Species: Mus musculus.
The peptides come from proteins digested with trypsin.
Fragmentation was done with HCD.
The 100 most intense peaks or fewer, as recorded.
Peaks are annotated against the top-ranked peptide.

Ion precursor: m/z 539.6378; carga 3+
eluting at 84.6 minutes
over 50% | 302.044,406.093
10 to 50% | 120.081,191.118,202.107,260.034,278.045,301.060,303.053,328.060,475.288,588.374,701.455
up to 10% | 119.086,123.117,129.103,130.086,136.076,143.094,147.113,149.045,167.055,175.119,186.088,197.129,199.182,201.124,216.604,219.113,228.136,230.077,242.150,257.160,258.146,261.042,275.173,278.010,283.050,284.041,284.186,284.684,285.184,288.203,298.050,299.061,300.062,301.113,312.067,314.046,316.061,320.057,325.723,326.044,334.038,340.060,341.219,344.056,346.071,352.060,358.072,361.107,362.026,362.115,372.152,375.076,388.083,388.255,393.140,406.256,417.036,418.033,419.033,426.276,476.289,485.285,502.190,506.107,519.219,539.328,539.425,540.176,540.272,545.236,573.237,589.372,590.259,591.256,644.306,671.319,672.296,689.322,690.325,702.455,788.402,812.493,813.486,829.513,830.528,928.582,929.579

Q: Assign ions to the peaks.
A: 120.081 (imm F); 129.103 (y1-H2O); 130.086 (y1-NH3); 147.113 (y1); 191.118 (a2); 219.113 (b2); 257.160 (y2-H2O); 258.146 (y2-NH3); 275.173 (y2); 301.113 (int GEN); 341.219 (int VQL); 372.152 (int GENA); 388.255 (y3); 406.256 (y7-H2O 2+); 475.288 (y4); 476.289 (y4 M+1); 502.190 (b5-NH3); 519.219 (b5); 588.374 (y5); 589.372 (y5 M+1); 590.259 (b6); 671.319 (b7-H2O); 672.296 (b7-NH3); 689.322 (b7); 690.325 (b7 M+1); 701.455 (y6); 702.455 (y6 M+1); 812.493 (y7-NH3); 829.513 (y7); 928.582 (y8); 929.579 (y8 M+1)

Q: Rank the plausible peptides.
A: AFGENAVVQLISLQK
Confidence: 99%